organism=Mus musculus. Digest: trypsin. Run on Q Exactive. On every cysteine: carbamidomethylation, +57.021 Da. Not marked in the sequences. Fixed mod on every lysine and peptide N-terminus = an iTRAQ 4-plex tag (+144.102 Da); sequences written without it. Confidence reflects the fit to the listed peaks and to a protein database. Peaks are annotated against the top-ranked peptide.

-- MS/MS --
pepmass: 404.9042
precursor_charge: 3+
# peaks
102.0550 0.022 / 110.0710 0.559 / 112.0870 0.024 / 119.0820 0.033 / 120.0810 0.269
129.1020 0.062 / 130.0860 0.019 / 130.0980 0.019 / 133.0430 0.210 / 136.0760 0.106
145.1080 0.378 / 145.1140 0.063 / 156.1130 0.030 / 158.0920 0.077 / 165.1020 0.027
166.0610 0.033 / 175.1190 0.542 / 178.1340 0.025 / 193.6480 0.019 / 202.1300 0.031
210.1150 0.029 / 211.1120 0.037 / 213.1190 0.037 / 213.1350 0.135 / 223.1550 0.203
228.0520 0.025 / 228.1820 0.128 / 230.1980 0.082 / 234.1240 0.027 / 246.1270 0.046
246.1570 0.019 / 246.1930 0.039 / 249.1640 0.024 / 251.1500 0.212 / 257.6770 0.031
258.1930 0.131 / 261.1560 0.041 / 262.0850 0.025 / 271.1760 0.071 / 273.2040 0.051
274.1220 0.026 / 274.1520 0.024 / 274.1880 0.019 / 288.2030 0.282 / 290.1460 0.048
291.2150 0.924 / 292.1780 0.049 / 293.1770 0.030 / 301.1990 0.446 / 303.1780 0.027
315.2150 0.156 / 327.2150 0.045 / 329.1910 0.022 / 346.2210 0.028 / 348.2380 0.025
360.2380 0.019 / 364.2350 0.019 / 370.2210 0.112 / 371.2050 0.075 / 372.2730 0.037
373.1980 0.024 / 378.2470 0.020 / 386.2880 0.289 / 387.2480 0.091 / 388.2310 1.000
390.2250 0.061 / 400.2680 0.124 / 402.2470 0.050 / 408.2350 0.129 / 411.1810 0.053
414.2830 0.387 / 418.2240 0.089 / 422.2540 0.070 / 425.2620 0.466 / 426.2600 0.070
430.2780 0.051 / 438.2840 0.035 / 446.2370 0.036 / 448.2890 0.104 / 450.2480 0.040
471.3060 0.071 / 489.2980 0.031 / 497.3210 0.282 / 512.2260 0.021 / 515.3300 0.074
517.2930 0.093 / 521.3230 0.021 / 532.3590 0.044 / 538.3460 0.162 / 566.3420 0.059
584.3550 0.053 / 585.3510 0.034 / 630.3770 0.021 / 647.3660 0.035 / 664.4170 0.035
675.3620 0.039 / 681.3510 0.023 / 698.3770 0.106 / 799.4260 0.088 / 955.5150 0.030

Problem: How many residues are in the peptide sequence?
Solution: A total of 9 residues.

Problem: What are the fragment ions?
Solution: 110.0710 [immonium H], 112.0870 [immonium R-17], 133.0430 [immonium C(cam)], 145.1080 [whole tag], 158.0920 [y1-17], 175.1190 [y1], 213.1350 [y3^2+], 230.1980 [a1], 258.1930 [b1], 271.1760 [y2-17], 288.2030 [y2], 315.2150 [b2], 364.2350 [IHI internal], 386.2880 [a3], 408.2350 [y3-17], 411.1810 [CIH internal], 414.2830 [b3], 425.2620 [y3], 497.3210 [b4-18], 512.2260 [TCIH internal], 515.3300 [b4], 521.3230 [y4-17], 538.3460 [y4], 647.3660 [a5], 675.3620 [b5], 681.3510 [y5-17], 698.3770 [y5], 799.4260 [y6], 955.5150 [y8]

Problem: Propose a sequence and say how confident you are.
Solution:
  LGVTCIHIR (confidence 99%)

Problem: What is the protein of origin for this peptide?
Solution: Magnesium-dependent phosphatase 1 (Mdp1, Q9D967), residues 134 to 142.